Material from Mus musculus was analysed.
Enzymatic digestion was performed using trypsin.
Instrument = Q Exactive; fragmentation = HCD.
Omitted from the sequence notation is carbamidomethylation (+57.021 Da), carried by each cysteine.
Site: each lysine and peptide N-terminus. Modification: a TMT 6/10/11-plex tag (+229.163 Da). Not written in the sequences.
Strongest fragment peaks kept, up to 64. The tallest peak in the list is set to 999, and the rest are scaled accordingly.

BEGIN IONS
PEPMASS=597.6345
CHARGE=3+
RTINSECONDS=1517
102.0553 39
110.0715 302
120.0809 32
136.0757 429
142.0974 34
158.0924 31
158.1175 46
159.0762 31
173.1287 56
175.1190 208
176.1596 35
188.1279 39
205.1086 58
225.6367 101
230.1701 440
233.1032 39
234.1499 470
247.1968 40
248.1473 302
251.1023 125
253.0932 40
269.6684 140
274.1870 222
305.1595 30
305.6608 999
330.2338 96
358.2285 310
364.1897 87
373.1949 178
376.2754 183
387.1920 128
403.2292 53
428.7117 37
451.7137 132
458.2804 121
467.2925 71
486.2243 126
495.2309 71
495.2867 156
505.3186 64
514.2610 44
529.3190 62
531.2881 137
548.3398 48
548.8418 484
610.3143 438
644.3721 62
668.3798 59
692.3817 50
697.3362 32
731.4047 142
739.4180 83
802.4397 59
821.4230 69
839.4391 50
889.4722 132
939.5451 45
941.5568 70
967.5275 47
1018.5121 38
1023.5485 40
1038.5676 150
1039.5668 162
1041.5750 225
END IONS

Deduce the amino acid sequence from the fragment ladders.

Precursor neutral mass is 1789.882 Da (m/z 597.6345, charge state 3+).

Take water plus a proton (19.018) as the start and read the y series from the C-terminus:
y1 175.1190: +156.1012 = R
y2 274.1870: +99.0680 = V
y3 403.2292: +129.0422 = E
y4 531.2881: +128.0589 = Q
y5 644.3721: +113.0840 = L/I
y6 731.4047: +87.0326 = S
y7 802.4397: +71.0350 = A
y8 889.4722: +87.0325 = S
y9 1018.5121: +129.0399 = E
Going from the last y ion to the whole peptide (MH+): 772.38 = an open gap

The b-ion series, read from the N-terminus, with a start of 1.007 (one proton):
b1 358.2285: +357.2212 = Q with the terminal +229.16
b2 495.2867: +137.0582 = H
b3 610.3143: +115.0276 = D

Between the cleavages of b 610.3143 and y 1018.5121, by the precursor mass: 163.07 = Y

The peptide comes out as QHDYESASLQEVR, calculated mass 1789.880 Da. Caveat: nothing in these steps tells L from I.

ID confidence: 0.99
Interpreted peaks:
imm. E 102.0553
imm. H 110.0715
imm. Y 136.0757
y1-NH3 158.0924
SA internal 159.0762
y1 175.1190
cleaved tag 230.1701
b2²⁺ 248.1473
HD internal 253.0932
y2 274.1870
b3²⁺ 305.6608
a1 330.2338
b1 358.2285
b4²⁺ 387.1920
y3 403.2292
b5²⁺ 451.7137
a2 467.2925
b6-H2O²⁺ 486.2243
b6²⁺ 495.2309
b2 495.2867
y4-NH3 514.2610
y4 531.2881
b3 610.3143
y5 644.3721
y6 731.4047
y7 802.4397
y8 889.4722
y9 1018.5121